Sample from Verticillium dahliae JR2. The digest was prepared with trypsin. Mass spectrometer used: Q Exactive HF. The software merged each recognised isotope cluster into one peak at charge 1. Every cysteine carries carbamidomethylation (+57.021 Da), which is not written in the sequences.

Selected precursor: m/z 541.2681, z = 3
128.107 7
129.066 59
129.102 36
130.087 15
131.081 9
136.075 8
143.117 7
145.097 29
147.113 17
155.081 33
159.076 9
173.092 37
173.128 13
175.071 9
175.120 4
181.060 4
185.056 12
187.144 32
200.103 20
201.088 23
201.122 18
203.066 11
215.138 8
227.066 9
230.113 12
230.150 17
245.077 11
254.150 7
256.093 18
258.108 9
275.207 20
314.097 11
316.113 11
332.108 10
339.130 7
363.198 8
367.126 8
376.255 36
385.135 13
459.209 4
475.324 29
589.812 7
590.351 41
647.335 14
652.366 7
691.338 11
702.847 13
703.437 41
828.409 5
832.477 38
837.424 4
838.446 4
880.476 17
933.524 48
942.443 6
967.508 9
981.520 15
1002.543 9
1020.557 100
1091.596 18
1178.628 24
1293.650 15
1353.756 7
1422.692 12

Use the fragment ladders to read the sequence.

The precursor, m/z 541.2681 with charge state 3+, has neutral mass 1620.782 Da.

With water plus a proton (19.018) as the starting point, the y ladder from the C-terminus reads:
y1 147.113: +128.095 = K
y2 275.207: +128.094 = K
y3 376.255: +101.048 = T
y4 475.324: +99.069 = V
y5 590.351: +115.027 = D
y6 703.437: +113.086 = L/I
y7 832.477: +129.040 = E
y8 933.524: +101.047 = T
y9 1020.557: +87.033 = S
y10 1091.596: +71.039 = A
y11 1178.628: +87.032 = S
y12 1293.650: +115.022 = D
y13 1422.692: +129.042 = E
Interval from the last y ion to the full peptide (MH+): 199.10 = a mass that would fit A + Q

For the b series, read from the N-terminus and start from a proton (1.007):
b(n) 129.066: +128.059 = a mass that would fit Q, or A + G
b(n) 200.103: +71.037 = A

The steps fix [gap 128.059]AEDSASTELDVTKK, where a mass stands for residues that they leave open. L stands for leucine or isoleucine, which have the same mass.

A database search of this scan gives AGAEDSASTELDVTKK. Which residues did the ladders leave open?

- AG: calculated 128.059, observed 128.059
Whole peptide: calculated 1620.784 Da, measured 1620.782.

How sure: 99%
Explained peaks:
m/z 129.066: b2
m/z 129.102: y1-H2O
m/z 130.087: y1-NH3
m/z 131.081: int SA-CO
m/z 147.113: y1
m/z 159.076: int SA
m/z 173.092: int AE-CO
m/z 173.128: int VT-CO
m/z 175.071: int DS-CO
m/z 185.056: int DS-H2O
m/z 200.103: b3
m/z 201.088: int AE
m/z 201.122: int VT
m/z 203.066: int DS
m/z 227.066: int ED-H2O
m/z 230.150: int TK
m/z 245.077: int ED
m/z 258.108: int GAE
m/z 275.207: y2
m/z 314.097: int EDS-H2O
m/z 316.113: int AED
m/z 332.108: int EDS
m/z 376.255: y3
m/z 459.209: int TELD
m/z 475.324: y4
m/z 589.812: y11 2+
m/z 590.351: y5
m/z 647.335: y12 2+
m/z 702.847: y13-H2O 2+
m/z 703.437: y6
m/z 832.477: y7
m/z 933.524: y8
m/z 1002.543: y9-H2O
m/z 1020.557: y9
m/z 1091.596: y10
m/z 1178.628: y11
m/z 1293.650: y12
m/z 1422.692: y13